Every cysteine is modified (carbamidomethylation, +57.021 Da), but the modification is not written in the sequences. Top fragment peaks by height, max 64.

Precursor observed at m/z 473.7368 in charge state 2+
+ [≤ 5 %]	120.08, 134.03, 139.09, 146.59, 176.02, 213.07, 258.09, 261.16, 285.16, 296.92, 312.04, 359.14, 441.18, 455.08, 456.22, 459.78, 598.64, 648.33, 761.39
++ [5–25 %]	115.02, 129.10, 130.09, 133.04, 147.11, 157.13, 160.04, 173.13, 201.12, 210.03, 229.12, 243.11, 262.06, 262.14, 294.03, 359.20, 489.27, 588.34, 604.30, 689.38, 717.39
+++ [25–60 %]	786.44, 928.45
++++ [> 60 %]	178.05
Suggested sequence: CPTVNLDK
Estimated probability: 99%
Formula: C39H67N11O14S
Mass error: +0.1 ppm
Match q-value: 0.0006
From protein: Large ribosomal subunit protein uL15 (RPL27A, P46776)
Observed mass: 945.459 Da
Cleavage: one end was not made by the enzyme
Annotated peaks: [(786.44, "y7+"), (689.38, "y6+"), (147.11, "y1+"), (129.10, "y1-H2O+"), (133.04, "a1+"), (489.27, "y4+"), (262.14, "y2+"), (130.09, "y1-NH3+"), (588.34, "y5+"), (258.09, "b2+"), (359.14, "b3+")]

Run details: This one is from Homo sapiens. Sample conditions: strain: HEK293T; material: cell lysate immunoprecipitate; genotype: overexpression of tagged ZMYND8, ubiquitin and SPOP. Proteolysis was carried out with trypsin. The measurements were made on LTQ Orbitrap Elite. These are deconvoluted peaks, so an ion of higher charge, the precursor included, can appear at its 1+ m/z.